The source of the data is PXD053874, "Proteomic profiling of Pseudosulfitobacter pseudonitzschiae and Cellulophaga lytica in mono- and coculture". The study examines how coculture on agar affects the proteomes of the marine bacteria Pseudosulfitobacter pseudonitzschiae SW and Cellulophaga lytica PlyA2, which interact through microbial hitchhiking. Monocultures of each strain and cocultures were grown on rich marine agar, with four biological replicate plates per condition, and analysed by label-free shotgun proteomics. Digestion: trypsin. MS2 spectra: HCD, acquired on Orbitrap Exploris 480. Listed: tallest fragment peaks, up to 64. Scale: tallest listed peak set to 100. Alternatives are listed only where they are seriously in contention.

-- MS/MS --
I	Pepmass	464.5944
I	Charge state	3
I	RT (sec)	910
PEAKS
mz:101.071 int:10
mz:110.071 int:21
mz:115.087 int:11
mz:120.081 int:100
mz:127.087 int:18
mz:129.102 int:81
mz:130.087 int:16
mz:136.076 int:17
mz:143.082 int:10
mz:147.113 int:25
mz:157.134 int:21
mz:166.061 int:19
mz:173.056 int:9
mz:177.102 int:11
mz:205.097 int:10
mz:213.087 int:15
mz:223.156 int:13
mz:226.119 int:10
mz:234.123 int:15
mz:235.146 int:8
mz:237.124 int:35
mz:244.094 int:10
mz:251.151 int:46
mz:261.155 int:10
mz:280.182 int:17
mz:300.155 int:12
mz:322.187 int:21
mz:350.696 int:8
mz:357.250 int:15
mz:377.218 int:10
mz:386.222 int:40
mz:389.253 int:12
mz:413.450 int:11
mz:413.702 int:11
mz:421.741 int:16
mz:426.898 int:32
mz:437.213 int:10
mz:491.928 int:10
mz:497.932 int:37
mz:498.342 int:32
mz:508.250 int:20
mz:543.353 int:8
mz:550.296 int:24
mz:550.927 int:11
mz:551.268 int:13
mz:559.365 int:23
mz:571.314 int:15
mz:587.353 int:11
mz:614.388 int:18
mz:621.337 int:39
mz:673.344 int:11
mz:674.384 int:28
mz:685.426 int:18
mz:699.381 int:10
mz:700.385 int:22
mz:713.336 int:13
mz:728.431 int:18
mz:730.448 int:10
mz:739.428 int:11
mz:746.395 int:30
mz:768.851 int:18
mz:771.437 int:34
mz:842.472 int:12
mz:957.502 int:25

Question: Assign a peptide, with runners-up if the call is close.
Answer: LHAIDAPDGLKNK
Match confidence: secure, 99%
Also possible: nothing close

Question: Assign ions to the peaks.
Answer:
110.07  imm H
129.10  y1-H2O
130.09  y1-NH3
147.11  y1
223.16  a2
251.15  b2
261.16  y2
280.18  y5++
300.16  AID internal
322.19  b3
350.70  b7-H2O++
377.22  y7-H2O++
386.22  y7++
389.25  y3
421.74  y8++
426.90  y12+++
437.21  HAID internal
550.30  b5
571.31  y11++
621.34  b6
674.38  y6
700.39  b7-H2O
771.44  y7
842.47  y8
957.50  y9